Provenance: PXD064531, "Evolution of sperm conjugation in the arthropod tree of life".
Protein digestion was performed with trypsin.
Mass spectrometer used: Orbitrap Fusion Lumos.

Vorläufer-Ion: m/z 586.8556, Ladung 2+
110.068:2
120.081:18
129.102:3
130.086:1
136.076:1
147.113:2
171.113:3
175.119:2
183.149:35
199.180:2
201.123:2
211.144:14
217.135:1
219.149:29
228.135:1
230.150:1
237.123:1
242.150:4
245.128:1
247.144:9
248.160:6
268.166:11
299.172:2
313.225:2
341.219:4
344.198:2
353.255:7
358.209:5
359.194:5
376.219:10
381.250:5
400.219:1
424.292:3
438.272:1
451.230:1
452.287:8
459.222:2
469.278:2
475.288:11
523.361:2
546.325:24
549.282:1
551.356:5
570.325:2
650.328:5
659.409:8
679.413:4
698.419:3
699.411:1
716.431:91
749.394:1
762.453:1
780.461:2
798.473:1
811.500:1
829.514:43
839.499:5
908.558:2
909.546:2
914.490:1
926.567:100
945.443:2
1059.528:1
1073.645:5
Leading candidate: VFPLGIAVQTK (confidence 99%)
Modifications: none
Chemical formula: C56H93N13O14
Calculated mass: 1171.6965 Da
Mass error: +0.1 ppm
Intensity explained: 89%
Observed mass: 1171.697 Da
Order not shown by the fragments: none
Peaks accounted for:
110.068:2 = n/a
120.081:18 = imm F
129.102:3 = y1-18
130.086:1 = y1-17
136.076:1 = n/a
147.113:2 = y1
171.113:3 = internal LG
175.119:2 = n/a
183.149:35 = internal PL-28
199.180:2 = n/a
201.123:2 = n/a
211.144:14 = internal PL
217.135:1 = internal FP-28
219.149:29 = a2
228.135:1 = internal VQ
230.150:1 = y2-18
237.123:1 = n/a
242.150:4 = internal GIA
245.128:1 = internal FP
247.144:9 = b2
248.160:6 = y2
268.166:11 = internal PLG
299.172:2 = internal AVQ
313.225:2 = n/a
341.219:4 = internal GIAV
344.198:2 = b3
353.255:7 = n/a
358.209:5 = y3-18
359.194:5 = y3-17
376.219:10 = y3
381.250:5 = internal PLGI
400.219:1 = internal AVQT
424.292:3 = n/a
438.272:1 = n/a
451.230:1 = n/a
452.287:8 = internal PLGIA
459.222:2 = n/a
469.278:2 = n/a
475.288:11 = y4
523.361:2 = n/a
546.325:24 = y5
549.282:1 = n/a
551.356:5 = internal PLGIAV
570.325:2 = n/a
650.328:5 = n/a
659.409:8 = y6
679.413:4 = n/a
698.419:3 = b7
699.411:1 = y7-17
716.431:91 = y7
749.394:1 = n/a
762.453:1 = n/a
780.461:2 = n/a
798.473:1 = n/a
811.500:1 = y8-18
829.514:43 = y8
839.499:5 = n/a
908.558:2 = y9-18
909.546:2 = y9-17
914.490:1 = n/a
926.567:100 = y9
945.443:2 = n/a
1059.528:1 = n/a
1073.645:5 = y10